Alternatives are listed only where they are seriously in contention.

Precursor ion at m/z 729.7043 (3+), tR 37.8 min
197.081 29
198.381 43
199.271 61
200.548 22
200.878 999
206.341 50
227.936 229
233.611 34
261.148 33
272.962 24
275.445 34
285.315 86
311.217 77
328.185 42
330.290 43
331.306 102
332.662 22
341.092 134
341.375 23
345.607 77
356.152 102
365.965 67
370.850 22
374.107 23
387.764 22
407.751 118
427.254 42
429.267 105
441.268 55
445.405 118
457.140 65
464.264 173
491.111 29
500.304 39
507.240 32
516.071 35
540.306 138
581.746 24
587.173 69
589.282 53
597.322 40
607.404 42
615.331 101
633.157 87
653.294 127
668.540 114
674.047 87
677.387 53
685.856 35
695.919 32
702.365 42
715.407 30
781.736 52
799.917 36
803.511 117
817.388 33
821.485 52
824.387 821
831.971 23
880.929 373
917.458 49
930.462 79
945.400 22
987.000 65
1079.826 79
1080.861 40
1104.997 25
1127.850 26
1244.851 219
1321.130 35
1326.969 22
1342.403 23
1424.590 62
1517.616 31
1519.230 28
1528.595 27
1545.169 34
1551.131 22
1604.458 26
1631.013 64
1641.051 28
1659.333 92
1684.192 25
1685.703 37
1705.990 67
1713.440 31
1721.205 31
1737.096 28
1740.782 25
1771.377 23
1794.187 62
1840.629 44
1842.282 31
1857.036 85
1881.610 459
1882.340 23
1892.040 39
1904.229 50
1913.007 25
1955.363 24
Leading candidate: VN[Deamidated]LVLPPTDKYEDIPDQ[Deamidated]TK, fair, 75%
Precursor neutral mass: 2186.091 Da
Ions assigned: y5 (589.282); y6 (702.365); y7 (817.388); y14²⁺ (824.387); y15²⁺ (880.929); y16²⁺ (930.462); y17²⁺ (987.000); b3 (328.185); b4 (427.254); b12²⁺ (685.856); b14²⁺ (799.917); internal N[Deamidated]LVL (441.268)

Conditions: Sample source (organism): Bombyx mori. Protein digestion was performed with trypsin. Which instrument? LTQ Orbitrap.